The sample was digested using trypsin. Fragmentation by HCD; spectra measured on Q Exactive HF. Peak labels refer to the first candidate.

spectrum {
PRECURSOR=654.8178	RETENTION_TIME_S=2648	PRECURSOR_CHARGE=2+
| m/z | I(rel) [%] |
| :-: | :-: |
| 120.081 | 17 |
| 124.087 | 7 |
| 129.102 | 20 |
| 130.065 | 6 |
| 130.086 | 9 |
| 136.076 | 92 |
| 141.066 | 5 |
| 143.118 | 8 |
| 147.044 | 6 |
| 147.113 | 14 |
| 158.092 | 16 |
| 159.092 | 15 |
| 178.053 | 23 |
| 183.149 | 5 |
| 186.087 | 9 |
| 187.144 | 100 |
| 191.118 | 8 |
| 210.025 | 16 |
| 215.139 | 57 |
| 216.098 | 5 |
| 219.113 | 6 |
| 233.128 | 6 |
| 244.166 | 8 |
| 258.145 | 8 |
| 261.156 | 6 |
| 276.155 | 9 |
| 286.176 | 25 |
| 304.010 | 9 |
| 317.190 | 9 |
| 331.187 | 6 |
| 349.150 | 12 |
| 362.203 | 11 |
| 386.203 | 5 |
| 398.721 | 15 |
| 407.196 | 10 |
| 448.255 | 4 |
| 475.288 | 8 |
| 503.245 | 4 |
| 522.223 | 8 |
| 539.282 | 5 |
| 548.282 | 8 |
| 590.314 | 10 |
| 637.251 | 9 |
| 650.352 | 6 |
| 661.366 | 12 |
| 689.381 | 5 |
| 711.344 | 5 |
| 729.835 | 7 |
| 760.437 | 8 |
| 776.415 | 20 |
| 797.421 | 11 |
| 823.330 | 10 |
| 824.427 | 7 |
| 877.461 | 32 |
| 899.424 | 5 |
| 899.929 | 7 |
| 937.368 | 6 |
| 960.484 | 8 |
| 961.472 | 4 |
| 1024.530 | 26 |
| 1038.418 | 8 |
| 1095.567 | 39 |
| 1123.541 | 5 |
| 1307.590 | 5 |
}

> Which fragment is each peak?
120.081  imm(F)
129.102  y1-H2O
130.086  y1-NH3
136.076  imm(Y)
147.113  y1
158.092  a2
186.087  b2
258.145  y2-H2O
276.155  y2
349.150  b3
386.203  y3-H2O
650.352  y5
797.421  y6
960.484  y7
1123.541  y8

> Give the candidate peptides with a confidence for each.
#1 NAYYFFVQEK 0.99
Likely interfering peptide: TLAFTSVDLTNK, charge 2, m/z 655.36; its peaks: b2 215.139, y2 261.156, b3 286.176, y3 362.203, y4 475.288, y5 590.314, y6 689.381, y7 776.415, y8 877.461, y9 1024.530, y10 1095.567